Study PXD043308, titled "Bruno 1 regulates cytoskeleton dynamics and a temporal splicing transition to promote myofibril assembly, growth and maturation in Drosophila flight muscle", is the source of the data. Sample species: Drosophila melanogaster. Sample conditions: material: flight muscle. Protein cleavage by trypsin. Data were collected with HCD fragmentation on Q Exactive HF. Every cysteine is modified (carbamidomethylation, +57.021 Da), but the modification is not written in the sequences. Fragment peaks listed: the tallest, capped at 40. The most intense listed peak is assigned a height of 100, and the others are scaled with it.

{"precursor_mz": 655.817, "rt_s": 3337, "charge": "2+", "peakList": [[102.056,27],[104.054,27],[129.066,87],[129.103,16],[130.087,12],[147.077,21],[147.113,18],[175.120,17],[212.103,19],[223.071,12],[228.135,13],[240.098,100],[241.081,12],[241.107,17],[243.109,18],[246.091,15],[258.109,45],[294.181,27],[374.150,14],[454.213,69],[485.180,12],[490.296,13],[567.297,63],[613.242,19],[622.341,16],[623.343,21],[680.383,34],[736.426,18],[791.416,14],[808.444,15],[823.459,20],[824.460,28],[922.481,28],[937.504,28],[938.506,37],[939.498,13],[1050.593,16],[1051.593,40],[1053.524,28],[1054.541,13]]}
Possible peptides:
1) EQMNQILCFK	99%
Modified residues: only the fixed ones; Theoretical neutral mass: 1309.6159 Da; Explained intensity: 58%; Backbone bonds with an ion: 8 of 9; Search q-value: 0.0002; Source protein: Ryanodine receptor (RyR, Q24498); Position in protein: 2065-2074; Taxon: Drosophila melanogaster; Precursor neutral mass: 1309.619 Da; Residues whose order the peaks leave open: E1-Q2
Interpreted peaks:
* 102.06 = a_1
* 104.05 = M immonium
* 129.10 = y_1-H2O
* 130.09 = y_1-NH3
* 147.11 = y_1
* 240.10 = b_2-H2O
* 241.08 = b_2-NH3
* 243.11 = internal-NQ
* 246.09 = internal-MN
* 258.11 = b_2
* 294.18 = y_2
* 374.15 = internal-QMN
* 454.21 = y_3
* 485.18 = b_4-H2O
* 567.30 = y_4
* 613.24 = b_5-H2O
* 680.38 = y_5
* 791.42 = y_6-NH3
* 808.44 = y_6
* 922.48 = y_7
* 1053.52 = y_8